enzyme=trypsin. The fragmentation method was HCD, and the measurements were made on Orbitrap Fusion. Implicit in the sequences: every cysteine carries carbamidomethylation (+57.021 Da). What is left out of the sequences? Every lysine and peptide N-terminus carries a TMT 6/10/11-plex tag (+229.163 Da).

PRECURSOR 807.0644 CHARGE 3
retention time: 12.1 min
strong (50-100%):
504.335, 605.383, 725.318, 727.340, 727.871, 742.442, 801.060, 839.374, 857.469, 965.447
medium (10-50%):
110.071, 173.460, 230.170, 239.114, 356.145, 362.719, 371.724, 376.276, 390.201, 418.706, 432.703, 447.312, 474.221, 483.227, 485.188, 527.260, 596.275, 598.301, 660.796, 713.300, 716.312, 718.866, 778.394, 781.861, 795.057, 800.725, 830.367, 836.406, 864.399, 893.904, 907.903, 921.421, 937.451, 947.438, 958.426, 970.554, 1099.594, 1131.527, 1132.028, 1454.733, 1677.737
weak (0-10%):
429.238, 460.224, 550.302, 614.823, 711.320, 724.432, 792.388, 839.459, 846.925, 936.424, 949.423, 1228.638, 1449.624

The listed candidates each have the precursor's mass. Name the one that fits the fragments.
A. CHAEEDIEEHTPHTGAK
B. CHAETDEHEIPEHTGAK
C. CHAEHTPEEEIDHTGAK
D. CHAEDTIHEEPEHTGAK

The answer is CHAEHTPEEEIDHTGAK, option C.

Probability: 99%
Fragment ions: 376.28 y1; 447.31 y2; 504.34 y3; 605.38 y4; 742.44 y5; 371.72 y5(2+); 857.47 y6; 429.24 y6(2+); 970.55 y7; 1099.59 y8; 550.30 y8(2+); 1228.64 y9; 614.82 y9(2+); 1454.73 y11; 727.87 y11(2+); 778.39 y12(2+); 846.93 y13(2+); 390.20 b1; 527.26 b2; 598.30 b3; 727.34 b4; 864.40 b5; 432.70 b5(2+); 965.45 b6; 483.23 b6(2+); 596.28 b8(2+); 660.80 b9(2+); 1449.62 b10; 725.32 b10(2+); 781.86 b11(2+); 1677.74 b12; 839.37 b12(2+); 907.90 b13(2+); 958.43 b14(2+); 724.43 y5-H2O; 362.72 y5-H2O(2+); 839.46 y6-H2O; 718.87 y11-H2O(2+); 947.44 b6-H2O; 474.22 b6-H2O(2+); 716.31 b10-H2O(2+); 830.37 b12-H2O(2+); 949.42 b14-H2O(2+); 836.41 a5; 937.45 a6; 801.06 p-H2O(3+); 239.11 int HT; 356.15 int PEE; 485.19 int PEEE; 713.30 int PEEEID; 110.07 immonium H; 230.17 cleaved tag